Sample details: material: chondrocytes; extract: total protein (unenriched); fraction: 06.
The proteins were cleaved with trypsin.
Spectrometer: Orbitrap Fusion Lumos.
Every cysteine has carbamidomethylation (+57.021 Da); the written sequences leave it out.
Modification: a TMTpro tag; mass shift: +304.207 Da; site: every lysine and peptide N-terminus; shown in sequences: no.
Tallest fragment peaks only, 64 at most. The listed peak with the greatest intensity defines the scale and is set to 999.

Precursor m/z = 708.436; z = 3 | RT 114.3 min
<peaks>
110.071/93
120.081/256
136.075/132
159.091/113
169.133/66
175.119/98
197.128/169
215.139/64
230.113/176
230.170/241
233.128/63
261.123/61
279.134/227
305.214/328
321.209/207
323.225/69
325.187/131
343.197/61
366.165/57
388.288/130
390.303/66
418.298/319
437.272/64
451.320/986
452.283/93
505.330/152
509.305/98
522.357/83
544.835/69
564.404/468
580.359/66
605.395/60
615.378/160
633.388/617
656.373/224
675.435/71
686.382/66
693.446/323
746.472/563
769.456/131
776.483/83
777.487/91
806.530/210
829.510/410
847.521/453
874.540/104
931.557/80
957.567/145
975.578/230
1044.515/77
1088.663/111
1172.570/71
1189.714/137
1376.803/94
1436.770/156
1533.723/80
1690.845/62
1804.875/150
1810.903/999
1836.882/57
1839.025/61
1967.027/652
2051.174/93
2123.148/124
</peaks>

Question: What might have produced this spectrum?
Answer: ISQLTQLTQLELK
Assignment confidence: 99%

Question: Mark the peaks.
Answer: 451.320 y1, 633.388 b3, 746.472 b4, 564.404 y2, 847.521 b5, 829.510 b5-H2O, 305.214 whole tag, 693.446 y3, 418.298 b1, 975.578 b6, 806.530 y4, 230.113 int(TQ), 197.128 int(LT-H2O), 615.378 b3-H2O, 505.330 b2, 957.567 b6-H2O, 1189.714 b8, 325.187 int(QLT-H2O), 1088.663 b7, 675.435 y3-H2O, 390.303 a1, 215.139 int(LT), 343.197 int(QLT), 605.395 a3

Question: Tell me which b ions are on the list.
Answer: b1, b2, b3, b4, b5, b6, b7 and b8.

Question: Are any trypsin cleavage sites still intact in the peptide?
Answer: Missed cleavages: none.